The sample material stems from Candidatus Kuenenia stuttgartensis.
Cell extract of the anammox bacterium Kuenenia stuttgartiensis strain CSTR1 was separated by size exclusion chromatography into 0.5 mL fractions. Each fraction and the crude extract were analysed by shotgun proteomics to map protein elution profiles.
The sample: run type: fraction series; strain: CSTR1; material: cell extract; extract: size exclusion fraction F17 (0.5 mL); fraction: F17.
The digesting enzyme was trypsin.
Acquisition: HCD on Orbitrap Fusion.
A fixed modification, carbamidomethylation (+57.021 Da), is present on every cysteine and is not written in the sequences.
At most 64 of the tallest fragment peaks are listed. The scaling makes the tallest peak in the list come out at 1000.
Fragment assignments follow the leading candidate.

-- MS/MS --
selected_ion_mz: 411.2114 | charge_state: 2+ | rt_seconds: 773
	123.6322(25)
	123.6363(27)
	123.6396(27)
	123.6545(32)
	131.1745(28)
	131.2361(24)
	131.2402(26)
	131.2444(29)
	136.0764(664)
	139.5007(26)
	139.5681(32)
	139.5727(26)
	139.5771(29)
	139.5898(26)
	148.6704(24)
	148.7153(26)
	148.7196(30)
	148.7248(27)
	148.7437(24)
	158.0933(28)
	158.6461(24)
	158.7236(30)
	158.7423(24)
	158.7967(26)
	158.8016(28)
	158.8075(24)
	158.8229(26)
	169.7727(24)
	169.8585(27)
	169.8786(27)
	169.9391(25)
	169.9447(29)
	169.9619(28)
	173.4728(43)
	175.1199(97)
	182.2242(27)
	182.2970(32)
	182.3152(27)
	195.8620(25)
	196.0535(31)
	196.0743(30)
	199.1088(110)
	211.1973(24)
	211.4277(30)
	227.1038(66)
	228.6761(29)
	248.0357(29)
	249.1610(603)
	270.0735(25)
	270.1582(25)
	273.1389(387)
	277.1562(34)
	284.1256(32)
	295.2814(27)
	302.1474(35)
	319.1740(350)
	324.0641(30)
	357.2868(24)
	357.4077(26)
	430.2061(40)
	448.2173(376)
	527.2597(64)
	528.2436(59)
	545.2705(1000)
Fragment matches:
imm Y: 136.0764
y1-17: 158.0933
y1: 175.1199
int PE-28: 199.1088
int PE: 227.1038
a2: 249.1610
y5^2+: 273.1389
b2: 277.1562
int PEG: 284.1256
y3-17: 302.1474
y3: 319.1740
y4-18: 430.2061
y4: 448.2173
y5-18: 527.2597
y5-17: 528.2436
y5: 545.2705
Assignment: YIPEGSR (90%)
PTMs: none
Chemical formula: C36H56N10O12
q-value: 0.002
Protein match: Hydrazine synthase subunit alpha (kuste2861, Q1Q0T2)
Location: 79-85
Taxon: Kuenenia stuttgartiensis
Order taken from the database: Y1-I2, G5-S6